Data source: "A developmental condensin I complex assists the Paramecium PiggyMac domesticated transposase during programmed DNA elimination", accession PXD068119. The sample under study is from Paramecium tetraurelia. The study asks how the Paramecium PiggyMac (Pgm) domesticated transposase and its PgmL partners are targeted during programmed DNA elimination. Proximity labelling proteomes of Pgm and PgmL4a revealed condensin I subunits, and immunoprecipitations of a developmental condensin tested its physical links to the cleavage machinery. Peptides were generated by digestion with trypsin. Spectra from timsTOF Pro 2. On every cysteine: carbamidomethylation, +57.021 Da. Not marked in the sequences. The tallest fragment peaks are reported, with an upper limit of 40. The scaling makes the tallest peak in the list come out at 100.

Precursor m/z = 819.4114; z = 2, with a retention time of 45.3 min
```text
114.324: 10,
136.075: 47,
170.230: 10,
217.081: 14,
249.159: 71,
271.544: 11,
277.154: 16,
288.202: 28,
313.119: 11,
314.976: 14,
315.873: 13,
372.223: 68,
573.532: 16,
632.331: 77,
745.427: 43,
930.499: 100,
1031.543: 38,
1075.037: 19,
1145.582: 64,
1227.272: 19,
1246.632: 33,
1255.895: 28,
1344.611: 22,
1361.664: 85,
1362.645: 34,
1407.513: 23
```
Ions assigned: 288.202 is y2 +LR, 632.331 is y5 +SQE, 745.427 is y6 +I, 930.499 is y8 +GQ, 1031.543 is y9 +T, 1145.582 is y10 +N, 1246.632 is y11 +T, 1361.664 is y12 +D, 277.154 is b2 +IY, 249.159 is a2, 217.081 is internal DT, 136.075 is immonium Y
Call: IYDTNTGQISQELR - 99%
Formula: C69H112N20O26 | Monoisotopic mass: 1636.8057 Da | Precursor error: +1.6 ppm | Matched intensity: 67% | Cleavages seen: 8 of 13 | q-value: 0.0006